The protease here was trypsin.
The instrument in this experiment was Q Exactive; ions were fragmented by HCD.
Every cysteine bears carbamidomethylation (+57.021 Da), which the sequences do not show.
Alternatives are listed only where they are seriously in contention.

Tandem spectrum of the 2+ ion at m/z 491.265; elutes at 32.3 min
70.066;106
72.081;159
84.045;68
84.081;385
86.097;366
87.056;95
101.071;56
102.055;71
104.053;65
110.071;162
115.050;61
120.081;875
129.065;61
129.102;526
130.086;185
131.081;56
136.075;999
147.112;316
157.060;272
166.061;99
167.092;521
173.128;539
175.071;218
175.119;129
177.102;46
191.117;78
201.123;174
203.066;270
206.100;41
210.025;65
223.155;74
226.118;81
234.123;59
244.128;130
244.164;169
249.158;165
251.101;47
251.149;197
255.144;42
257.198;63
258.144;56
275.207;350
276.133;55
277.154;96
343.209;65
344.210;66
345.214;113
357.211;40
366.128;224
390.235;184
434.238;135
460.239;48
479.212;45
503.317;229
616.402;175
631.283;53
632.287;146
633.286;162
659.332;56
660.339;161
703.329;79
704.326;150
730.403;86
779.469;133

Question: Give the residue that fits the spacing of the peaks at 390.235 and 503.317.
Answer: A difference of 113.082 is observed; it matches leucine or isoleucine (L/I), residue mass 113.084.

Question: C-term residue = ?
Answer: The residue is lysine (K).

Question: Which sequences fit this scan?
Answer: SDYLIDKK - firm, 99%

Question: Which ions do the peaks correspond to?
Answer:
- imm. K-NH3, 84.081
- imm. L/I, 86.097
- y1-H2O, 129.102
- y1-NH3, 130.086
- imm. Y, 136.075
- y1, 147.112
- a2, 175.071
- b2, 203.066
- y2-H2O, 257.198
- y2, 275.207
- internal-IDK, 357.211
- b3, 366.128
- y3, 390.235
- b4, 479.212
- y4, 503.317
- y5, 616.402
- y6, 779.469

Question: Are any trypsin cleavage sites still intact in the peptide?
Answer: The peptide has 1, after K7.

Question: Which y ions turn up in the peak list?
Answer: y1, y2, y3, y4, y5 and y6.